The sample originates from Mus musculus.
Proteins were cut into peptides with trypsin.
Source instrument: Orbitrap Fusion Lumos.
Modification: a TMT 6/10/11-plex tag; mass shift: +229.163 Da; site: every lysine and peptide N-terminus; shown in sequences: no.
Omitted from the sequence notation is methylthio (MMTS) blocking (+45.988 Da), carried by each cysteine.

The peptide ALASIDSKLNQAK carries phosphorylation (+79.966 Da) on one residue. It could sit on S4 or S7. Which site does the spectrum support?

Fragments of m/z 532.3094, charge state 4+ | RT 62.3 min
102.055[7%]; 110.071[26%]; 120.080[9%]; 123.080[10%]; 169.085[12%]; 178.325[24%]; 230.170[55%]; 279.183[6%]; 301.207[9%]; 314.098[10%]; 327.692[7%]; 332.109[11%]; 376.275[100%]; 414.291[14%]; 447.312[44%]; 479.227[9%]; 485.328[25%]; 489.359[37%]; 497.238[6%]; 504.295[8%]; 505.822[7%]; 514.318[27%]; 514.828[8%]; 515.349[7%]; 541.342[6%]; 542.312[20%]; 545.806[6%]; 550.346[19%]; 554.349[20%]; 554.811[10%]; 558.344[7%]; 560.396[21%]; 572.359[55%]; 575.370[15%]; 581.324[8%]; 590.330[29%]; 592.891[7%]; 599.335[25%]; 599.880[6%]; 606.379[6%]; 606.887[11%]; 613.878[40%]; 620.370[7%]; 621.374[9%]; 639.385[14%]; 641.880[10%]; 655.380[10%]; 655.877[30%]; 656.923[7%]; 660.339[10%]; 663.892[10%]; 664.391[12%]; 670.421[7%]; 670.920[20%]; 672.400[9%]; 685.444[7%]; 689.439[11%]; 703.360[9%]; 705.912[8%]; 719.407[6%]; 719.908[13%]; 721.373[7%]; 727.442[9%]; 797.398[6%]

Looking at b4+ at 572.359 and b5+ at 685.444, the match is with S7, not with S4. The site is S7, that is, ALASIDS(+79.97)KLNQAK.

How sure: 99%
Peaks accounted for: 230.170 cleaved tag; 301.207 b1+; 376.275 y1+; 414.291 b2+; 447.312 y2+; 485.328 b3+; 554.349 b4-H2O+; 558.344 y3-NH3+; 572.359 b4+; 575.370 y3+; 613.878 b8-H3PO4++; 670.421 b9-H3PO4++; 685.444 b5+; 719.407 b9++; 727.442 b10-H3PO4++